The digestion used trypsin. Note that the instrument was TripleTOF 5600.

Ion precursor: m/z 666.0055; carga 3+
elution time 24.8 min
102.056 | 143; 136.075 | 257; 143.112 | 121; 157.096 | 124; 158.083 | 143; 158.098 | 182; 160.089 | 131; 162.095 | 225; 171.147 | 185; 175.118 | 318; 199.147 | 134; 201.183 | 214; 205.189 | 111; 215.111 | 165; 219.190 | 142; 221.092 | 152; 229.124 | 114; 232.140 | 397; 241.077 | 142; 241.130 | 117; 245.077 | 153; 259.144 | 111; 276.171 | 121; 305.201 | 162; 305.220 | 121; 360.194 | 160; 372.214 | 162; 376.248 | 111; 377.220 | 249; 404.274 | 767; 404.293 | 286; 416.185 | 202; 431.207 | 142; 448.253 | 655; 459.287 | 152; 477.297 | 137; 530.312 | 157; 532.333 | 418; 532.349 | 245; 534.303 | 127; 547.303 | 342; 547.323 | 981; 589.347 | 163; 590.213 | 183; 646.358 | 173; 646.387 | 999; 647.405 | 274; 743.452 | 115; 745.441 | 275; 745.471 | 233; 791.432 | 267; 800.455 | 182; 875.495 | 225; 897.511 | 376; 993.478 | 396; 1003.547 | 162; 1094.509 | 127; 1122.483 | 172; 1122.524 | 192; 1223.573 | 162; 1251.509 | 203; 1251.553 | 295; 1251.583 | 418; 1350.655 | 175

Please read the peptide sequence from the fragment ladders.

Precursor m/z 666.0055, charge 3+, neutral mass 1994.995 Da.

y ladder (C-terminus first), start = water + proton (19.018):
y1 175.118: +156.100 = R
y2 276.171: +101.053 = T
y3 377.220: +101.049 = T
y4 448.253: +71.033 = A
y5 547.323: +99.070 = V
y6 646.387: +99.064 = V
y7 745.471: +99.084 = V
y9 1003.547: +258.076 = a gap consistent with E + E
Gap between the last y ion and the whole peptide (MH+): 992.45 = a stretch that the mass alone does not identify

For the b series, read from the N-terminus and start from a proton (1.007):
b1 404.274: +403.267 = V with the terminal +304.21
b2 532.333: +128.059 = Q
b(n) 791.432: +259.099 = perhaps C(+57.02) + V, or M + Q (order unknown)
b(n) 993.478: +202.046 = perhaps D + S (order unknown)
b(n) 1122.524: +129.046 = E
b(n) 1251.553: +129.029 = E

Reading, N- to C-terminus: [iTRAQ8plex]-VQ[gap 259.099][gap 202.046]EEVVVATTR (unresolved stretches are given as masses).

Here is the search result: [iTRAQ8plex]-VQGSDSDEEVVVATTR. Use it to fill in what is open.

Gap 259.099 -> GSD (259.080)
Gap 202.046 -> SD (202.059)
Peptide mass: 1995.006 Da (calculated).

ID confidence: confident, 99%
Ion assignments:
102.06,imm. E
175.12,y1+
245.08,int DE
259.14,y2-NH3+
276.17,y2+
360.19,y3-NH3+
377.22,y3+
404.27,b1+
448.25,y4+
532.33,b2+
547.32,y5+
646.39,y6+
745.47,y7+
791.43,b5+
993.48,b7+
1003.55,y9+
1122.52,b8+
1223.57,a9+
1251.55,b9+
1350.66,b10+